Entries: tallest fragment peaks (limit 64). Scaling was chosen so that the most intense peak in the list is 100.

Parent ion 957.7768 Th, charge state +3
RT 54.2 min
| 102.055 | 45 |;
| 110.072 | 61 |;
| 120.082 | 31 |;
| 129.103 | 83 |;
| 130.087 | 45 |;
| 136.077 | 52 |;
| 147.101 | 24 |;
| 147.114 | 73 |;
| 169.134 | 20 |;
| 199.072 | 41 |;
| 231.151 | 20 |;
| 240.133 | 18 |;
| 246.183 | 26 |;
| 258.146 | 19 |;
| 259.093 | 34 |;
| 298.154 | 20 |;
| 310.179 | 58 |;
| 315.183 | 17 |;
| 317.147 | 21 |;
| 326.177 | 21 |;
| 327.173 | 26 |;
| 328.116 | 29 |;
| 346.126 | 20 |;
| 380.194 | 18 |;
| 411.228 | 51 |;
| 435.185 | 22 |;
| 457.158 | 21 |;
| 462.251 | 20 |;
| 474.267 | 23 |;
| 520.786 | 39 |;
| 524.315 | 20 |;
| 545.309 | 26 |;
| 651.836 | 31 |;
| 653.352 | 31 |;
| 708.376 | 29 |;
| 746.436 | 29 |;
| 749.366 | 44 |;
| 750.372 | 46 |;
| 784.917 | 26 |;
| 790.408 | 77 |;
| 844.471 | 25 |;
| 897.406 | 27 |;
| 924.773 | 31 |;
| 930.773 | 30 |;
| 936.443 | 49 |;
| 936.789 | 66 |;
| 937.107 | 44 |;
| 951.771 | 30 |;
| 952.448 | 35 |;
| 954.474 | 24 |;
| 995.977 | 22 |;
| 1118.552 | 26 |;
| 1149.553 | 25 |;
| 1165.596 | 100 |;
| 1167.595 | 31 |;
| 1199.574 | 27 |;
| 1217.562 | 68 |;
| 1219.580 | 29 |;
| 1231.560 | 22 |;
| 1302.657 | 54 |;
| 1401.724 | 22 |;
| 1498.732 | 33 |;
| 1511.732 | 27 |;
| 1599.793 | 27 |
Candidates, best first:
  ESEEVDKM(ox)YDEVVFDHLHEITYK [0.99]
Mods: oxidation on M8; Calculated monoisotopic mass: 2870.2957 Da; Precursor error: +4.5 ppm; Protein: Mitochondrial-processing peptidase subunit beta (MAS1, P10507); Protein's organism: Saccharomyces cerevisiae
Labelled peaks:
y1 147.11
y2 310.18
y3 411.23
y4 524.32
y5 653.35
y6 790.41
y8++ 520.79
y10 1302.66
y10++ 651.84
y11 1401.72
y15++ 954.47
y18++ 1149.55
b3 346.13
y1-H2O 129.10
y1-NH3 130.09
b2-H2O 199.07
b3-H2O 328.12
b4-H2O 457.16
a1 102.06
precursor-CH4SO+++ 936.44
precursor-H2O+++ 951.77
EE internal 259.09
LHE internal 380.19
immonium H 110.07
immonium F 120.08
immonium Y 136.08

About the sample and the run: The sample analysed here came from Saccharomyces cerevisiae. Conditions of this sample: material: mitochondria; genotype: fmp40 deletion; method: Orbitrap Exploris 480, DDA positive mode. Digested with trypsin. The data were collected using HCD fragmentation.